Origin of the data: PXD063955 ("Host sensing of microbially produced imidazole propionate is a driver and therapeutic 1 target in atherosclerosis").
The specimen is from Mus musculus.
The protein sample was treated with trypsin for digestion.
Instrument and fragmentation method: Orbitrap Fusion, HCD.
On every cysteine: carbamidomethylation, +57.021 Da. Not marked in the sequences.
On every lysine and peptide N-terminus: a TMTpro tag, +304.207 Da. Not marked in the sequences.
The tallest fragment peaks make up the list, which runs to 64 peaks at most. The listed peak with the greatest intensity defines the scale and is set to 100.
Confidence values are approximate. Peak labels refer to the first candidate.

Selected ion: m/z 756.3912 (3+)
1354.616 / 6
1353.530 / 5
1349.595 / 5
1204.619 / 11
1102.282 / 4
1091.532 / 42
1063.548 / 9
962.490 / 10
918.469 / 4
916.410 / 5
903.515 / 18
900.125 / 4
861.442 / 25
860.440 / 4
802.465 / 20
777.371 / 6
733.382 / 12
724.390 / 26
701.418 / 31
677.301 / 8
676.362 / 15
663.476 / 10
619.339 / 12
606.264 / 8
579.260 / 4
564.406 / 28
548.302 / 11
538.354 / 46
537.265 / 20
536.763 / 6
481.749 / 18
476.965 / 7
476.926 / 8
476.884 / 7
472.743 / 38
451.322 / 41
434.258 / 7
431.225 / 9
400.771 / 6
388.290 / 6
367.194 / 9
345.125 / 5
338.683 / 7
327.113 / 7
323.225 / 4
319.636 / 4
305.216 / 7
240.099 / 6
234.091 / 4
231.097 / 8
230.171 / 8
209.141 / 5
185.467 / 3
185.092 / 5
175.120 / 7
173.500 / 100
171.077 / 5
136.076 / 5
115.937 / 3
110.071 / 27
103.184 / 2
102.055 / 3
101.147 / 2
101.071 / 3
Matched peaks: 451.32 (y1) | 538.35 (y2) | 701.42 (y3) | 802.47 (y4) | 903.52 (y5) | 1063.55 (y6) | 860.44 (y13++) | 434.26 (b1) | 548.30 (b2) | 619.34 (b3) | 676.36 (b4) | 733.38 (b5) | 861.44 (b6) | 962.49 (b7) | 1091.53 (b8) | 1204.62 (b9) | 231.10 (int. TE) | 101.07 (immonium Q) | 102.06 (immonium E) | 136.08 (immonium Y) | 305.22 (cleaved tag)
Putative peptide: ENAGGQTEICTTYSK
Chance of being right: 0.99
Modified residues: only the fixed ones | Calculated monoisotopic mass: 2266.1397 Da | Intensity explained: 43% | Bonds covered: 14 of 14 | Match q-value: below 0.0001 | Taxon: Mus musculus | Observed mass: 2266.152 Da